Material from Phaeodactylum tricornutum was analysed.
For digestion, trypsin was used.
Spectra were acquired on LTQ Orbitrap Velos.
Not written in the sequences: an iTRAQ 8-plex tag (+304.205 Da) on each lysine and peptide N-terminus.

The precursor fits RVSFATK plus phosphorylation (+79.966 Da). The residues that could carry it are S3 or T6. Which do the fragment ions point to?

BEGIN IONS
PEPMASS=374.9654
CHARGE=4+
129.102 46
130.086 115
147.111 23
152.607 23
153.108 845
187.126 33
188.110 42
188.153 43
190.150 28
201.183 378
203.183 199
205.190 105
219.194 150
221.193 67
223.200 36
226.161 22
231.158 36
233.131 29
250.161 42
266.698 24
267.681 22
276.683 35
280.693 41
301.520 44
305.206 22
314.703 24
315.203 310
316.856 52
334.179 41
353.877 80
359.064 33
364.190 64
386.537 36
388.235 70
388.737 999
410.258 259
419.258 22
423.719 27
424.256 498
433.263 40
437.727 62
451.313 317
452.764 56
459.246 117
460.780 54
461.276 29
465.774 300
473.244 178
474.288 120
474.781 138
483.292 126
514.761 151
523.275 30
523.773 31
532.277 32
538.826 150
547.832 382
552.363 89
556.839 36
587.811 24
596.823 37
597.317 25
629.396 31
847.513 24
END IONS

A modification at S3 accounts for b3++ at 364.190, b5++ at 473.244 and y2 at 552.363, whereas one at T6 does not. Modified at S3: RVS[Phospho]FATK.

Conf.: confident, 99%
Annotated peaks:
388.737  b4-H3PO4++
424.256  b5-H3PO4++
451.313  y1
315.203  b3-H3PO4++
473.244  b5++
514.761  b6-H2O++
474.781  b6-H3PO4++
552.363  y2
364.190  b3++
437.727  b4++
280.693  b2++
231.158  b1++
276.683  y2++
629.396  b3-H3PO4
523.773  b6++
847.513  b5-H3PO4
226.161  y1++
267.681  y2-H2O++